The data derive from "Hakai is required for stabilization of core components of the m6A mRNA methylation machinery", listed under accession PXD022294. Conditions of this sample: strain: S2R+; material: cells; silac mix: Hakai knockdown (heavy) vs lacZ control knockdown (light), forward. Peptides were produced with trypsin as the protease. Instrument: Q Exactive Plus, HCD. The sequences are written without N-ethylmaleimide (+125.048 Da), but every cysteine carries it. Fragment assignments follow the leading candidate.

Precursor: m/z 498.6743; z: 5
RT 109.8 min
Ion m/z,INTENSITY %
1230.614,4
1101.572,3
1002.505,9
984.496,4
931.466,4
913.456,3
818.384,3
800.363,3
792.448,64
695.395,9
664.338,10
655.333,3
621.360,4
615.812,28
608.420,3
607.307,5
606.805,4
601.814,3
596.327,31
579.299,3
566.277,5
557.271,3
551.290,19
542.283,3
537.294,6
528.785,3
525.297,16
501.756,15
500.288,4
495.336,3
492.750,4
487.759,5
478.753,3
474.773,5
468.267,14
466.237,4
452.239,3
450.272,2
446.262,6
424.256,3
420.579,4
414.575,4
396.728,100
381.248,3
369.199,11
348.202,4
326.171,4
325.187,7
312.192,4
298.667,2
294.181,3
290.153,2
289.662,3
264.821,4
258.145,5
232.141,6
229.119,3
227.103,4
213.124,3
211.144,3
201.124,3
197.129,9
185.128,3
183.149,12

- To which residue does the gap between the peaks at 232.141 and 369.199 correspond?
  It works out to 137.058, which fits histidine (H) (residue mass 137.059).

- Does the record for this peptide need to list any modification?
  Modifications to report: none.

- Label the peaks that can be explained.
  - 232.14: y2
- 369.20: y3
- 468.27: y4
- 596.33: y5
- 298.67: y5^2+
- 695.40: y6
- 348.20: y6^2+
- 792.45: y7
- 396.73: y7^2+
- 264.82: y7^3+
- 446.26: y8^2+
- 474.77: y9^2+
- 525.30: y10^2+
- 420.58: y12^3+
- 258.15: b2
- 818.38: b6
- 931.47: b7
- 466.24: b7^2+
- 1002.51: b8
- 501.76: b8^2+
- 1101.57: b9
- 551.29: b9^2+
- 1230.61: b10
- 615.81: b10^2+
- 664.34: b11^2+
- 579.30: y5-17
- 290.15: y5-17^2+
- 621.36: y12-18^2+
- 913.46: b7-18
- 984.50: b8-18
- 492.75: b8-18^2+
- 542.28: b9-18^2+
- 606.81: b10-18^2+
- 655.33: b11-18^2+
- 183.15: int PI-28
- 185.13: int LA
- 197.13: int VP
- 201.12: int VE-28
- 211.14: int PI
- 227.10: int EP
- 229.12: int VE
- 294.18: int PIT-18
- 312.19: int PIT
- 325.19: int PVQ
- 326.17: int VEP
- 424.26: int VPVQ
- 607.31: b10-18^2+ isotope

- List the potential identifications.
  EKHEFFLAVEPITGVPVQVHGR (99%)

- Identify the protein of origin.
  Protein croquemort (crq, Q27367), residues 377 to 398.

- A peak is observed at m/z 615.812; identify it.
  The peak at m/z 615.812 is assigned to b10^2+, which represents the first 10 residues (EKHEFFLAVE), charge 2+.